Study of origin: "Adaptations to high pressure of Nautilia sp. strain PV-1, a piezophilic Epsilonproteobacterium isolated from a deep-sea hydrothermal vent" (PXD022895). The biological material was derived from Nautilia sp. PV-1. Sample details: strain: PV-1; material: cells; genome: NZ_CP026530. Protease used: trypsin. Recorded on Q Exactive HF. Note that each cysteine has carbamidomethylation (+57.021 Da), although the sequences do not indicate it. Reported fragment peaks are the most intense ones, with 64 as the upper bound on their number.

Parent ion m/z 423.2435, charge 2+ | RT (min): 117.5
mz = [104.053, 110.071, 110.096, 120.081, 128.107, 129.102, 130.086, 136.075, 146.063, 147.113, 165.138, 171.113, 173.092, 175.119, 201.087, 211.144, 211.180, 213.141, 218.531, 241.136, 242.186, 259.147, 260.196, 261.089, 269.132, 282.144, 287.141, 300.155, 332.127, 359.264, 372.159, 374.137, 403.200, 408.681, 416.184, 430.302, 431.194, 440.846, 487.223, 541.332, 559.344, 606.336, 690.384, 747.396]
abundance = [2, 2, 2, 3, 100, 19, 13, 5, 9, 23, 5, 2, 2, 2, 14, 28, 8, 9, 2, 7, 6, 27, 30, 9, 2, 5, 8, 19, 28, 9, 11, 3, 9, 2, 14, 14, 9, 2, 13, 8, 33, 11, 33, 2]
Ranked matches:
- (+42.01)-LMEAVLK [0.90]
Modified residues: acetylation on the N-terminus
Molecular formula: C38H68N8O11S
Calculated mass: 844.4728 Da
Precursor error: -0.4 ppm
Share of listed intensity explained: 78%
Bond coverage: 6 of 6
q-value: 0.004
Peaks accounted for: 147.11 y1 | 260.20 y2 | 359.26 y3 | 430.30 y4 | 559.34 y5 | 690.38 y6 | 287.14 b2 | 416.18 b3 | 487.22 b4 | 129.10 y1-H2O | 130.09 y1-NH3 | 242.19 y2-H2O | 541.33 y5-H2O | 269.13 b2-H2O | 128.11 a1 | 259.15 a2 | 171.11 AV internal | 173.09 EA-CO internal | 201.09 EA internal | 261.09 ME internal | 282.14 EAV-H2O internal | 300.16 EAV internal | 332.13 MEA internal | 431.19 MEAV internal | 104.05 imm(M)